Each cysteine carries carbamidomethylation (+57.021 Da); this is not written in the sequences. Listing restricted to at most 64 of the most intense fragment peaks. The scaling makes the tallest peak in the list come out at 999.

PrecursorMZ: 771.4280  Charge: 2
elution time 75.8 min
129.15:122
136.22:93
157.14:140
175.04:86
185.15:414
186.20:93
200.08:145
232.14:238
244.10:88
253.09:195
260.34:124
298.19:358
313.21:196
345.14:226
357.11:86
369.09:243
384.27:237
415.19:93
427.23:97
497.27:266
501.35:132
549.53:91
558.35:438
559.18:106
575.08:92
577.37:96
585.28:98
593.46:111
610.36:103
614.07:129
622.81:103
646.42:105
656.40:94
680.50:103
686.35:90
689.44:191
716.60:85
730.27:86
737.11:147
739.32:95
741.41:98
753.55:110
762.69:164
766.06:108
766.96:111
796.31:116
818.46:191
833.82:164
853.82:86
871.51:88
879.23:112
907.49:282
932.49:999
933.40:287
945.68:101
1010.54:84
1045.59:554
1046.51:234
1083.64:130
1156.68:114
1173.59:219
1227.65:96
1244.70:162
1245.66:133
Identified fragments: 932.49 = y9 | 1045.59 = y10 | 558.35 = y6 | 185.15 = b2 | 298.19 = b3 | 933.40 = y9 iso1 | 497.27 = b5 | 232.14 = y2 | 1046.51 = y10 iso1 | 345.14 = y3 or y7++ | 1173.59 = y11 | 689.44 = y7 | 818.46 = y8 | 762.69 = precursor-H2O++ | 1244.70 = y12 | 157.14 = a2 or y1-H2O | 1245.66 = y12 iso1 | 501.35 = y5 | 593.46 = b6-NH3 | 559.18 = y6 iso1 | 610.36 = b6 | 622.81 = y12++ | 1227.65 = y12-NH3 | 175.04 = y1
Assignment: LAIAQINEMGGVLGR
Certainty: 99%
Other contenders: none in contention
PTMs: none; Calculated mass: 1540.8395 Da; Precursor error: +1.2 ppm; Share of listed intensity explained: 55%; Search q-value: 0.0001; Precursor neutral mass: 1540.841 Da; Stretches of unproven order: L1-A2, G11-L13

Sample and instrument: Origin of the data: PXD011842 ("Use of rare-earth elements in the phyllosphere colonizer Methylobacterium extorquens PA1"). The sample derives from Methylorubrum extorquens PA1. The proteins had been digested by trypsin. MS2 spectra: HCD, acquired on Orbitrap Fusion. Expect fragment mass errors of up to 0.5 m/z.